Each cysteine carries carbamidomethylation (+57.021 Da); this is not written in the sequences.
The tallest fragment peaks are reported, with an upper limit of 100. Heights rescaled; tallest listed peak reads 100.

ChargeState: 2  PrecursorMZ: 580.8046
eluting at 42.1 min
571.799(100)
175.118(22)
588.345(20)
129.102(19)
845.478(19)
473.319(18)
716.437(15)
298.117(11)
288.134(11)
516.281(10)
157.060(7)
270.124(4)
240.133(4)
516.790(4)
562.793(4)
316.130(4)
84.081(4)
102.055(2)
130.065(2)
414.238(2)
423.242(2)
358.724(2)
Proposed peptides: {"EWEKDGIKR": "very strong"}
Modifications: none
Formula: C51H81N15O16
Calculated mass: 1159.5986 Da
Mass error: -3.4 ppm
Matched intensity: 85%
Cleavages seen: 6 of 8
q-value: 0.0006
Species: Pseudomonas putida
Stretches of unproven order: G6-K8
Explained peaks: imm K-NH3 at 84.081 | a1 at 102.055 | y1 at 175.118 | a2 at 288.134 | b2-H2O at 298.117 | b2 at 316.130 | y6++ at 358.724 | y7-H2O++ at 414.238 | y7++ at 423.242 | y4 at 473.319 | y8++ at 516.281 | prec-H2O++ at 571.799 | y5 at 588.345 | y6 at 716.437 | y7 at 845.478

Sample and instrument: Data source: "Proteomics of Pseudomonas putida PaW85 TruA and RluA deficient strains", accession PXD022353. The sample was taken from Pseudomonas putida KT2440. Conditions of this sample: strain: PaW85 (KT2440 isogenic); material: whole cells; genotype: rluA deletion; medium: M9 glucose + casamino acids; time: mid-log phase. Protein digestion was performed with trypsin. The instrument was LTQ Orbitrap XL.